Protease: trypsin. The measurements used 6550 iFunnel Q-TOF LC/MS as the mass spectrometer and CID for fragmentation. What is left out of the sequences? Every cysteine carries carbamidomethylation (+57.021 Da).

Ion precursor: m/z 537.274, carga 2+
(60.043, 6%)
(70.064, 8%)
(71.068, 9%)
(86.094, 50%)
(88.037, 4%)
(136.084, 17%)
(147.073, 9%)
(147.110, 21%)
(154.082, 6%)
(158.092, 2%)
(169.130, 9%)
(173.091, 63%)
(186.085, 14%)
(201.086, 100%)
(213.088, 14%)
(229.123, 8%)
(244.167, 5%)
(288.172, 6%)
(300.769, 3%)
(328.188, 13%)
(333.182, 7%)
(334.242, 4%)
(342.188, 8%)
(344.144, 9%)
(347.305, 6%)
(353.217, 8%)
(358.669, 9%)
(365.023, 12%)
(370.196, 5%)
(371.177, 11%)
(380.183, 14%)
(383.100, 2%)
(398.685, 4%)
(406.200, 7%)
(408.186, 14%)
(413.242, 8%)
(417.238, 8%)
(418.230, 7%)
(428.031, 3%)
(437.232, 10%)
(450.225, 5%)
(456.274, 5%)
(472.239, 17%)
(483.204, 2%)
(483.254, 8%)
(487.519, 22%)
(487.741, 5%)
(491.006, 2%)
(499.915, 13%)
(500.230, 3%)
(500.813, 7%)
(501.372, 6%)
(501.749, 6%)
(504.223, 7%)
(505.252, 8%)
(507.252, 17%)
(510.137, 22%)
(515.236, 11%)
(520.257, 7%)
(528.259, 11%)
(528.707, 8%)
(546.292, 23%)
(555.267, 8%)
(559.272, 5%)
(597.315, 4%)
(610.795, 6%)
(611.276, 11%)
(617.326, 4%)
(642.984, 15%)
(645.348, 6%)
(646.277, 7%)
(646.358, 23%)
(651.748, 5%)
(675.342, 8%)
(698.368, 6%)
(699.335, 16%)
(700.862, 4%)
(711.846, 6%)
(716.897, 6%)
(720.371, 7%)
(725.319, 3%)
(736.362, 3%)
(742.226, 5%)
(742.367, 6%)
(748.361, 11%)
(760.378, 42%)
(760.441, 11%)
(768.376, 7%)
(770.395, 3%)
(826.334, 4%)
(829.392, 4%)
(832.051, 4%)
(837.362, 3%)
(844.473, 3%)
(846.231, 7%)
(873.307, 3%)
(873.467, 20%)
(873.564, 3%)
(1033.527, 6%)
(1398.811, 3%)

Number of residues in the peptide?
Length: 9 residues.

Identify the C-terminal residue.
Arginine, written R.

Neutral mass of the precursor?
1072.533 Da, calculated as (m/z − 1.00728) × 2.

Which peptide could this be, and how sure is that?
AELDVELER
Estimated probability: 90%

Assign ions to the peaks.
y(3) at 417.24, y(4) at 546.29, y(5) at 645.35, y(6) at 760.38, y(7) at 873.47, y(7)^2 at 437.23, y(8)^2 at 501.75, b(2) at 201.09, b(5) at 528.26, b(7) at 770.40, y(1)-NH3 at 158.09, y(6)-H2O at 742.37, a(2) at 173.09, internal DVE at 344.14, immonium L/I at 86.09, immonium D at 88.04